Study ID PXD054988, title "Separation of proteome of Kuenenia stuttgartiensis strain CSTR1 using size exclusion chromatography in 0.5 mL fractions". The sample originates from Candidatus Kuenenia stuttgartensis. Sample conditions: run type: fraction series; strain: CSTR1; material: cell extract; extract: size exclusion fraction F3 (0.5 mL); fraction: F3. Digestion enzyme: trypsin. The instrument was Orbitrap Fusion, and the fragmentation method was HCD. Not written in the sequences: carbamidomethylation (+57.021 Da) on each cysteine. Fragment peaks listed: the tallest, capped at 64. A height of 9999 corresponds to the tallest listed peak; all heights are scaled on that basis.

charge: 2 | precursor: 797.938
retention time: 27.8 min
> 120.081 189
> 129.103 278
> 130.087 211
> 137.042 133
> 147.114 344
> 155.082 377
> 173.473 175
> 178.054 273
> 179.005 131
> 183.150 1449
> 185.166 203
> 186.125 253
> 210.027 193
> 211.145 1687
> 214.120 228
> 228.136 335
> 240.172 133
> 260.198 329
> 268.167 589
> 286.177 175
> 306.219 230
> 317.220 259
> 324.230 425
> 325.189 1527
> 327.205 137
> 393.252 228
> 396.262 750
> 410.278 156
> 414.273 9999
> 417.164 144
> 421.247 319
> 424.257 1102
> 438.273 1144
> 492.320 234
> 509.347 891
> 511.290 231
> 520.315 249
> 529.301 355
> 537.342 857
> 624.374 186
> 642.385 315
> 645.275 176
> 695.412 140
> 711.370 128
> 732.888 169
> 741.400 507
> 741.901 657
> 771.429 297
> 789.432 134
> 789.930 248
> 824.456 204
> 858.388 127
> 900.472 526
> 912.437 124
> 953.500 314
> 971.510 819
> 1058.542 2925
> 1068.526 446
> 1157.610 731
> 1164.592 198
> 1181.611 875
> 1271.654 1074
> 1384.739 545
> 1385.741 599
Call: LPLNVSAEELDPGLK, probability 99%
Modified residues: none | Formula: C71H119N17O24 | Intensity explained: 92% | Bonds covered: 14 of 14 | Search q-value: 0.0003
Annotation:
- 414.273: y4
- 1058.542: y10
- 211.145: b2
- 325.189: int(PLN)
- 183.150: a2
- 438.273: b4
- 424.257: int(PLNV)
- 1271.654: y12
- 509.347: a5
- 1181.611: b11
- 537.342: b5
- 971.510: y9
- 396.262: y4-H2O
- 1157.610: y11
- 741.901: y14++ isotope
- 1385.741: y13 isotope
- 268.167: int(PGL)
- 1384.739: y13
- 900.472: y8
- 741.400: y14++
- 324.230: b3
- 155.082: int(PG)
- 529.301: y5
- 147.114: y1
- 228.136: int(LN)
- 260.198: y2
- 421.247: b4-NH3
- 642.385: y6
- 953.500: b9
- 771.429: y7
- 129.103: y1-H2O
- 317.220: y3
- 186.125: int(NV-CO)
- 520.315: b5-NH3
- 789.930: p-NH3++ isotope
- 511.290: y5-H2O
- 306.219: b3-H2O
- 214.120: int(NV)
- 130.087: y1-NH3
- 824.456: b8
- 1164.592: b11-NH3
- 624.374: b6
- 732.888: y14-NH3++
- 410.278: a4
- 417.164: int(SAEE)
- 695.412: b7
- 327.205: int(LNV)
- 789.432: p-NH3++